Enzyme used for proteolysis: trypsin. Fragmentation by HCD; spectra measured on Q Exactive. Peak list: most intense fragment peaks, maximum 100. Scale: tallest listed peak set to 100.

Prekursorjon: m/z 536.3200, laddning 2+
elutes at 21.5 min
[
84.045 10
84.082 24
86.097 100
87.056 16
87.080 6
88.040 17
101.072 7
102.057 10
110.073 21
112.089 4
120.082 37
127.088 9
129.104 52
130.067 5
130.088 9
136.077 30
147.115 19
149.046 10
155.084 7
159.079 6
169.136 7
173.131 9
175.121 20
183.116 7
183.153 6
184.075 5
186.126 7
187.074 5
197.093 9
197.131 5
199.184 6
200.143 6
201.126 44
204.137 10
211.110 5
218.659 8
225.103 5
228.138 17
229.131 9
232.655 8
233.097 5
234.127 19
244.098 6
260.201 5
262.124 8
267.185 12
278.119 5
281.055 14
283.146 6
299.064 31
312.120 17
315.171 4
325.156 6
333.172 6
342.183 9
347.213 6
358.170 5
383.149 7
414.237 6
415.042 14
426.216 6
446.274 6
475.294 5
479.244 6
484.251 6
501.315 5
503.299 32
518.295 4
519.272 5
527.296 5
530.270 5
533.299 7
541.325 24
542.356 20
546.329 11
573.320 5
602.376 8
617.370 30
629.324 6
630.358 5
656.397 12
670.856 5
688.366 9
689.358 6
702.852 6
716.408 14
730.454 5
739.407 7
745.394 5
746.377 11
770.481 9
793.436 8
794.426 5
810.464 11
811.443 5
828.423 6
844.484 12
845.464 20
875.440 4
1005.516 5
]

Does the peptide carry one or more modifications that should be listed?
The answer is no.

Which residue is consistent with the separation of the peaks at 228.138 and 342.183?
The gap amounts to 114.045; the matching residue is asparagine (N) at residue mass 114.043.

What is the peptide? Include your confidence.
LNNLAASQLK
Confidence in the match: 0.99

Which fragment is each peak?
147.12: y1
260.20: y2
475.29: y4
546.33: y5
617.37: y6
730.45: y7
844.48: y8
228.14: b2
342.18: b3
129.10: y1-H2O
130.09: y1-NH3
414.24: y8-NH3 2+
211.11: b2-NH3
325.16: b3-NH3
794.43: b8-H2O
200.14: a2
84.05: immonium Q-NH3
84.08: immonium K-NH3
86.10: immonium L/I
87.06: immonium N
101.07: immonium Q

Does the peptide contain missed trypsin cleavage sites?
No missed cleavages.